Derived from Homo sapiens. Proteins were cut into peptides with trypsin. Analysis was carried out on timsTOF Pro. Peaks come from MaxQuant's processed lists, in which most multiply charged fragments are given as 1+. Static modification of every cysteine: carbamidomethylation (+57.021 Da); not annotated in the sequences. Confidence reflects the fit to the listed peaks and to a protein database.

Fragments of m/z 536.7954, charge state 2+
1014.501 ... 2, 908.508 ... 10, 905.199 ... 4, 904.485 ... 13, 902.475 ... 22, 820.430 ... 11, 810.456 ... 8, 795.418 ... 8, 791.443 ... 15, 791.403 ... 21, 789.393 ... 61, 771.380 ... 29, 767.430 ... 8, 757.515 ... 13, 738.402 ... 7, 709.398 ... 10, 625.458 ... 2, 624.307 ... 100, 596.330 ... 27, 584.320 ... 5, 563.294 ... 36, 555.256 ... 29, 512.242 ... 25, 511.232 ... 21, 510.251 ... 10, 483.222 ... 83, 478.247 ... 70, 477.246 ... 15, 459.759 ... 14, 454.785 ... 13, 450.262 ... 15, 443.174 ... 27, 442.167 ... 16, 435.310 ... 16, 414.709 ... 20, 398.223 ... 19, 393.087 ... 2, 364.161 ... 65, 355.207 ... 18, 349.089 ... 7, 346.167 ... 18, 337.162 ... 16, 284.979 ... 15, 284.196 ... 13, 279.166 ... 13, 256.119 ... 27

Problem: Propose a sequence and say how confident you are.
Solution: GLLPEHFLF
Chance of being right: 98%
Other possibilities: n/a

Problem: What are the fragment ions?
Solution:
279.166	y2
563.294	y4
789.393	y6
902.475	y7
284.196	b3
771.380	y6-H2O

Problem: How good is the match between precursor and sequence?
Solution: Theoretical m/z = 536.7949, thus error = +0.9 ppm.